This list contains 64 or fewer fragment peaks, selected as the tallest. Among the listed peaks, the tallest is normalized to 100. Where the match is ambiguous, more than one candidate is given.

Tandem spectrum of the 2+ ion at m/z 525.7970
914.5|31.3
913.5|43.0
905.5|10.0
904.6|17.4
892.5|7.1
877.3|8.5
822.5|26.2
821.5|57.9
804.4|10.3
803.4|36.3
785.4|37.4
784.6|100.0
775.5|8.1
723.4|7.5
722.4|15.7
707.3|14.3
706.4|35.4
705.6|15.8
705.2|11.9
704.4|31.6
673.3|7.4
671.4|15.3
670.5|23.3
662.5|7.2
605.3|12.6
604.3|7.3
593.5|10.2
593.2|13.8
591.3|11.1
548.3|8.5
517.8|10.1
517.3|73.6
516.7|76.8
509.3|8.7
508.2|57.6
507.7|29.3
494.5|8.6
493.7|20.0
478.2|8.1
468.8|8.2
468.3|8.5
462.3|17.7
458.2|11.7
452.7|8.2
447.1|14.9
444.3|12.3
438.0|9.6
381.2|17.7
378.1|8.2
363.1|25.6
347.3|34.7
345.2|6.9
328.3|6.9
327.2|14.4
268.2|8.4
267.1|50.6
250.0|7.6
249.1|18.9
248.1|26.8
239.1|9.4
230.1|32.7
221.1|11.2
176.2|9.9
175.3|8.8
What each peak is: 248.1 -> y2 | 347.3 -> y3 | 670.5 -> y6 | 784.6 -> y7 | 913.5 -> y8 | 267.1 -> b2 | 381.2 -> b3 | 478.2 -> b4 | 591.3 -> b5 | 704.4 -> b6 | 803.4 -> b7 | 904.6 -> b8 | 363.1 -> b3-H2O | 239.1 -> a2 | 775.5 -> a7 | 516.7 -> precursor-H2O 2+ | 785.4 -> y7 isotope | 804.4 -> b7 isotope | 905.5 -> b8 isotope | 914.5 -> y8 isotope
Candidate sequences:
- HENPLIVTK	99%
PTMs: none | Chemical formula: C47H79N13O14 | Intensity explained: 46% | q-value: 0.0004 | Organism: Prymnesium parvum | Precursor neutral mass: 1049.579 Da

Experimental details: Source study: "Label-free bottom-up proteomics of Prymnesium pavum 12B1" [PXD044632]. The sample comes from Prymnesium parvum. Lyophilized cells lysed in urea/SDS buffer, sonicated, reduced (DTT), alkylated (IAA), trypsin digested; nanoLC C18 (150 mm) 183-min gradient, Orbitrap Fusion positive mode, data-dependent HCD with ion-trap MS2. Conditions of this sample: strain: 12B1; material: lyophilized cell pellet; extract: tryptic peptides (urea/SDS lysate). Enzyme: trypsin. Instrument: Orbitrap Fusion; fragmentation: CID. Fragment tolerance: 0.5 m/z.